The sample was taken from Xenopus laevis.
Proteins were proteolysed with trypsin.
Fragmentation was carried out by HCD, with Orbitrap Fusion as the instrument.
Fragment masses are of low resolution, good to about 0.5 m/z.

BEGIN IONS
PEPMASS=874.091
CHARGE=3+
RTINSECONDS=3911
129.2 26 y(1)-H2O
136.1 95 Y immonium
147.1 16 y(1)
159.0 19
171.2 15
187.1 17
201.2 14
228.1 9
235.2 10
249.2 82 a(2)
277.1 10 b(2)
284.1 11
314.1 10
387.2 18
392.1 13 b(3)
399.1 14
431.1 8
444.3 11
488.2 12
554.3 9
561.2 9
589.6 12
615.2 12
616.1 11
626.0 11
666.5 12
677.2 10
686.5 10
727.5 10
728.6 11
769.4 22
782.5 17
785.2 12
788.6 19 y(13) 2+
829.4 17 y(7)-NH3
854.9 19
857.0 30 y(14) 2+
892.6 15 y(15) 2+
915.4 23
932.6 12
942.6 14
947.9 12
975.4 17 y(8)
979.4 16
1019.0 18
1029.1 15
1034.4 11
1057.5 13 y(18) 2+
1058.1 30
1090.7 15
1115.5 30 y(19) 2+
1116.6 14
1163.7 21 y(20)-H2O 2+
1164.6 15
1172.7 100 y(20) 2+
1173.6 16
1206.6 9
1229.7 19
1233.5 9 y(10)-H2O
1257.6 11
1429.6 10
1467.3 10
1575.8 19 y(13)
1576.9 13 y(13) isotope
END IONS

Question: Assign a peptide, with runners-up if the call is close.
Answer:
- YLDDNCLAHPNLYIEKEEAELK (0.99)

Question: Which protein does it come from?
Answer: Arginine/serine-rich coiled-coil 1 S homeolog isoform X1 (rsrc1.S, A0A8J1KRQ6), residues 315 to 336 (shared; other genes: 1).

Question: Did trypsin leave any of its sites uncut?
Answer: Yes; the enzyme missed 1, after K16.

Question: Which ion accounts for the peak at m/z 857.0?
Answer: m/z 857.0 is y(14) 2+: the last 14 residues (HPNLYIEKEEAELK), charge 2+.